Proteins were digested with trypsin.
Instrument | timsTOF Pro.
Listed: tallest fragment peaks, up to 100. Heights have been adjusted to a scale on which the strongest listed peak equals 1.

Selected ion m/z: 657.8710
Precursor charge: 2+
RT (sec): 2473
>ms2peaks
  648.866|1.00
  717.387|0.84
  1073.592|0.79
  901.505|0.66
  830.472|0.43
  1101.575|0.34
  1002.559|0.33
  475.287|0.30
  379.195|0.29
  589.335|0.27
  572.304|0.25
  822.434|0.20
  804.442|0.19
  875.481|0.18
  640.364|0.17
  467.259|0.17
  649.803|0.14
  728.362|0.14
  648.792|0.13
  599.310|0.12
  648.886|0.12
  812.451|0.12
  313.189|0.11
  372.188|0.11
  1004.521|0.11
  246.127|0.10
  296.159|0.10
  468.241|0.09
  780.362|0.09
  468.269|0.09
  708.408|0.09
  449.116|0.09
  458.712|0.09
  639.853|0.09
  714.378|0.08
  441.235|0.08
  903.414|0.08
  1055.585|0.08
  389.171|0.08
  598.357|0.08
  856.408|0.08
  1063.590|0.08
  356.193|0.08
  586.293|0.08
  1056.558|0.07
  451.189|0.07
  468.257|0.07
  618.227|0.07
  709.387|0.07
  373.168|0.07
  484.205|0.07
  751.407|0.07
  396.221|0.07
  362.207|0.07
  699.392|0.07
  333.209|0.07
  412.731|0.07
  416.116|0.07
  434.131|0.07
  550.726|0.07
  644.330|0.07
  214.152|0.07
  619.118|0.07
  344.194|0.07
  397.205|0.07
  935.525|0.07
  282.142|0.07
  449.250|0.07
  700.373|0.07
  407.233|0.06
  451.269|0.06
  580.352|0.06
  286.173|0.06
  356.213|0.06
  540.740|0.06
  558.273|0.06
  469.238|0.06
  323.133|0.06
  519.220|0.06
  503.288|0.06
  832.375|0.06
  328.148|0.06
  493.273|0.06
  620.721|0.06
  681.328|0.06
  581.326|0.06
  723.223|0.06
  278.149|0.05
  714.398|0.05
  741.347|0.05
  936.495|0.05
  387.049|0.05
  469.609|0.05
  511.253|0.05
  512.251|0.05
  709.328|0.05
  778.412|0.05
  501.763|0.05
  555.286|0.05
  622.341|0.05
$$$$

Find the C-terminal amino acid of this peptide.
It is lysine (K).

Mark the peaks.
ion	m/z
a2	214.152
b3-NH3	296.159
b3	313.189
y3-H2O	344.194
LQN internal	356.193
y3	362.207
b4-H2O	396.221
b4-NH3	397.205
y7-NH3^2	407.233
b5-H2O	467.259
b5-NH3	468.241
y4	475.287
y9-NH3^2	493.273
y5-NH3	572.304
b6-H2O	580.352
b6-NH3	581.326
y5	589.335
b6	598.357
precursor-H2O^2	648.866
y6-H2O	699.392
y6-NH3	700.373
b7-H2O	708.408
b7-NH3	709.387
y6	717.387
y7-H2O	812.451
b8-H2O	822.434
y7	830.472
y8	901.505
b9-H2O	935.525
y9	1002.559
y10-H2O	1055.585
y10-NH3	1056.558
b10-H2O	1063.590
y10	1073.592

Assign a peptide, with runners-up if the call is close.
QIATALQNLQSK
ID confidence: firm

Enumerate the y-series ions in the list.
y3, y4, y5, y6, y7, y8, y9 and y10.